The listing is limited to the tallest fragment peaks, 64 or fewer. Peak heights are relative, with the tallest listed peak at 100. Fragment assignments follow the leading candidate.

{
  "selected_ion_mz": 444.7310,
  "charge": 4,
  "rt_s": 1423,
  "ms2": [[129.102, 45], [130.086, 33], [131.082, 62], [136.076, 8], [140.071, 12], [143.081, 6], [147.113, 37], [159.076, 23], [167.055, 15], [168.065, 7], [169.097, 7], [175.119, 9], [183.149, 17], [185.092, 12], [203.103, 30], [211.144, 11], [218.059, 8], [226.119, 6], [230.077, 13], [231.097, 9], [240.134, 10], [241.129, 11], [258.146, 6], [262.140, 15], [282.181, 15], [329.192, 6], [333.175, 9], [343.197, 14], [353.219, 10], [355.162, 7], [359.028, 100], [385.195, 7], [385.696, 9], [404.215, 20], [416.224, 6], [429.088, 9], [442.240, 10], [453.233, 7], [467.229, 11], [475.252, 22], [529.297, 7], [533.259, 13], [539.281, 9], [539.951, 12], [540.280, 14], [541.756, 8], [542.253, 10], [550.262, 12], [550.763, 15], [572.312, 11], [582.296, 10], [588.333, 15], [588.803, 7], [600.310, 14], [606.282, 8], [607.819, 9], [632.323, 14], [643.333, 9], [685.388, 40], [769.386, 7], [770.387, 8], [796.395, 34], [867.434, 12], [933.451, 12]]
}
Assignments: y1 = 147.113 | y2 = 262.140 | y3 = 333.175 | y4 = 404.215 | y5 = 475.252 | y6 = 588.333 | y7 = 685.388 | y7++ = 343.197 | y11++ = 540.280 | y12++ = 588.803 | y13++ = 632.323 | y16+++ = 539.951 | b2 = 159.076 | b4 = 416.224 | b6 = 600.310 | y1-H2O = 129.102 | y1-NH3 = 130.086 | b6-H2O = 582.296 | a2 = 131.082 | a6 = 572.312 | int. PAA = 240.134 | int. PLA = 282.181 | int. ATR = 329.192 | int. PLAA = 353.219 | int. PAAD = 355.162 | int. TRPS = 442.240 | int. PLAAAD = 539.281
Best hit: SATRPSPAADHPLAAADK
Confidence in the match: almost certain, 99%
Runners-up: nothing close
Modifications: none
Theoretical neutral mass: 1774.8962 Da
Precursor mass error: -0.7 ppm
Intensity explained: 50%
From protein: RRM domain-containing protein (PANT1444_LOCUS8732, A0A7S0EIV0)
Observed mass: 1774.895 Da

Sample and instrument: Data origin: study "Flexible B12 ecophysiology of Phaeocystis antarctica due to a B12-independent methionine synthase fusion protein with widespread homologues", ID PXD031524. The sample originates from Phaeocystis antarctica. Protease for the digest: trypsin. Acquisition instrument: Q Exactive.